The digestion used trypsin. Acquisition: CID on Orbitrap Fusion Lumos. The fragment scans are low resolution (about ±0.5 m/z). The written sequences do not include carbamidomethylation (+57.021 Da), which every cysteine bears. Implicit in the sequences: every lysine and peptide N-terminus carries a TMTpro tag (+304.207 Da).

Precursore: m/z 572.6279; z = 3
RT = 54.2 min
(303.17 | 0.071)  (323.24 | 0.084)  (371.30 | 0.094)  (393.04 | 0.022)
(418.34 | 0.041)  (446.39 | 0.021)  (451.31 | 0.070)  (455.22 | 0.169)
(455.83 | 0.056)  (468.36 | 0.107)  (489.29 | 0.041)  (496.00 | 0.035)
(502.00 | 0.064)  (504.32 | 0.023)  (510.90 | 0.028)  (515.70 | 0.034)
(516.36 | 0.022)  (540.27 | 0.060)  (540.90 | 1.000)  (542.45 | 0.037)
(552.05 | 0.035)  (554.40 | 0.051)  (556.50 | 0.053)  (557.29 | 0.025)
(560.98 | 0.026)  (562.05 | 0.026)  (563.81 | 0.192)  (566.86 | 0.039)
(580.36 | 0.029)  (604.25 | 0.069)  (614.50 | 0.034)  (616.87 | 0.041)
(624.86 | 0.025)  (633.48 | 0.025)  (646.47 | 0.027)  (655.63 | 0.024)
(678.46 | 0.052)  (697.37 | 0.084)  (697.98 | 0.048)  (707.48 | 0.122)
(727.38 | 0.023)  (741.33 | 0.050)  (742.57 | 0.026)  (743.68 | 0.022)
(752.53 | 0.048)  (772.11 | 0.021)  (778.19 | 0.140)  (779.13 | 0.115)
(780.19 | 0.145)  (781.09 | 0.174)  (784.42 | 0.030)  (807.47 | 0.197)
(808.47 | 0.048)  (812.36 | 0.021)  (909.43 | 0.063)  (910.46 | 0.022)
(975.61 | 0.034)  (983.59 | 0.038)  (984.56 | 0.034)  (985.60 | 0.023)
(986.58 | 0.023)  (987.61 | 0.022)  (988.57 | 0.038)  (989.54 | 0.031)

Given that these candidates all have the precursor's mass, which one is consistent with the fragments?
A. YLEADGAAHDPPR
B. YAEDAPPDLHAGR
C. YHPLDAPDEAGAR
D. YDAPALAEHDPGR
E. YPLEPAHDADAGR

E.

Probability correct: 0.99
Ion assignments:
303.17  y3
371.30  y7++
455.22  y9++
468.36  b1
489.29  y5
604.25  y6
624.86  y12++
678.46  b3
707.48  b10++
741.33  y7
807.47  b4
808.47  b4 isotope
812.36  y8
909.43  y9
910.46  y9 isotope
975.61  b6